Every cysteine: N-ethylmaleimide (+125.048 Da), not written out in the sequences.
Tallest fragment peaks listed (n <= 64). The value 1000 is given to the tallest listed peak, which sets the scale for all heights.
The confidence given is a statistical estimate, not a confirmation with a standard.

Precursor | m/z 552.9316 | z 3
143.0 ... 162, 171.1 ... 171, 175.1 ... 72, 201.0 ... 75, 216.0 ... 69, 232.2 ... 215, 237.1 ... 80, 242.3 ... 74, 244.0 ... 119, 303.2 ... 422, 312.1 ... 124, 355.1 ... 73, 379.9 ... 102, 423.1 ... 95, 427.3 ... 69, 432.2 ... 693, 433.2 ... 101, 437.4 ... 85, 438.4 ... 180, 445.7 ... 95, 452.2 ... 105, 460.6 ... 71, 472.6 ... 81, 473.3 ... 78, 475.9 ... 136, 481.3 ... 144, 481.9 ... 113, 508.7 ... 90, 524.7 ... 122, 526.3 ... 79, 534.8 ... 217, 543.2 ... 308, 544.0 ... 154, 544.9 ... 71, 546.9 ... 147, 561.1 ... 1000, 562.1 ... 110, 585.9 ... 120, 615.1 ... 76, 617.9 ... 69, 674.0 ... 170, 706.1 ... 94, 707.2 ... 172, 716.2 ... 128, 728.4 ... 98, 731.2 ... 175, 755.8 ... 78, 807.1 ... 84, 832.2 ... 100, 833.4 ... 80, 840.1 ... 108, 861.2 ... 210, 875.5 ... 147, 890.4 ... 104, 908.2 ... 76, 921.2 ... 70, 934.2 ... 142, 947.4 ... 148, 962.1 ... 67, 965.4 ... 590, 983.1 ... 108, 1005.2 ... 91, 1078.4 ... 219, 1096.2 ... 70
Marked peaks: y1 175.1, a2 216.0, y2 232.2, b2 244.0, y3 303.2, b5++ 312.1, b3-H2O 355.1, y4 432.2, y4 iso1 433.2, y5-H2O 543.2, prec-H2O+++ 546.9, y5 561.1, y5 iso1 562.1, y13++ or b6-NH3 707.2, y7 731.2, y8 832.2, b8-H2O 908.2, b9-H2O 965.4, b10-H2O 1078.4
Top candidate: ENEIHTTTGLEEAGR
Estimated confidence: 0.99
Alternatives: none
Modifications: none
Elemental formula: C67H109N21O28
Monoisotopic mass: 1655.7751 Da
Mass error: -1.3 ppm
Neutral mass: 1655.773 Da

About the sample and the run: The digestion used trypsin. Fragmentation: HCD; instrument: Orbitrap Fusion Lumos. Fragment masses are of low resolution, good to about 0.5 m/z.